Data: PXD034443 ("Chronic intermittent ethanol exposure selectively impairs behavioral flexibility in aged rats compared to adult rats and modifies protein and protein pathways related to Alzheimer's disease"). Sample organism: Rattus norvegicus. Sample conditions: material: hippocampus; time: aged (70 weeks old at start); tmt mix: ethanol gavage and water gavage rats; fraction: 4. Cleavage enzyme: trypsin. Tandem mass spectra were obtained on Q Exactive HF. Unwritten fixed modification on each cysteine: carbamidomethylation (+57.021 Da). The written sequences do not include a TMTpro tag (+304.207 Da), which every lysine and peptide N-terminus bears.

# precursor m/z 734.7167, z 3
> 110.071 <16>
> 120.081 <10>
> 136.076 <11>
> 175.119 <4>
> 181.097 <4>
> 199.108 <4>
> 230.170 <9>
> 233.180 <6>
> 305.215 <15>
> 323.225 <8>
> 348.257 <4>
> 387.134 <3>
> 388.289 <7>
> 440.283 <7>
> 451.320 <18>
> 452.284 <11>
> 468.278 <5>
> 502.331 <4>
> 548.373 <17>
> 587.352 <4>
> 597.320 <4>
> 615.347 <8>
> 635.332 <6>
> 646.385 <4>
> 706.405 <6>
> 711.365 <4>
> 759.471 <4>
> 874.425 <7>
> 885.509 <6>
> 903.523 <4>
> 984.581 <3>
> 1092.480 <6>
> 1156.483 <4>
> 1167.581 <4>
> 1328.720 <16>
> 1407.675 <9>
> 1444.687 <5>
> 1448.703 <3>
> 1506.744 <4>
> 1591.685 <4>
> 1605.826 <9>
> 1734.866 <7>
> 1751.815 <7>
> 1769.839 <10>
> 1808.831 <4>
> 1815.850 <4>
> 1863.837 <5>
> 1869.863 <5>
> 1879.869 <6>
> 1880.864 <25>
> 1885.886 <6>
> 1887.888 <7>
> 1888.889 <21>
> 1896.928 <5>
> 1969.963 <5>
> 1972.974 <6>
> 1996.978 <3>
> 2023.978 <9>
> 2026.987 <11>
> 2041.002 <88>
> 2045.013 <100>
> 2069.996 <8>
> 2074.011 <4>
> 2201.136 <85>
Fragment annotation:
451.32  y1 +K
1328.72  y9
1605.83  y12 +GGY
1734.87  y13 +E
468.28  b1 +Y
597.32  b2 +E
711.37  b4 +GG
874.43  b5 +Y
1407.68  b10
1506.74  b11 +V
1751.82  b13 +MN
440.28  a1
136.08  imm(Y)
305.22  tag ion
Matches: {"YEGGYPALTEVMNK with a sodium ion in place of a proton (+21.982 Da); the site is not settled": "fairly confident, 90%"}
Protein: Glioblastoma amplified sequence (Nipsnap2, Q5RK08) | Observed mass: 2201.128 Da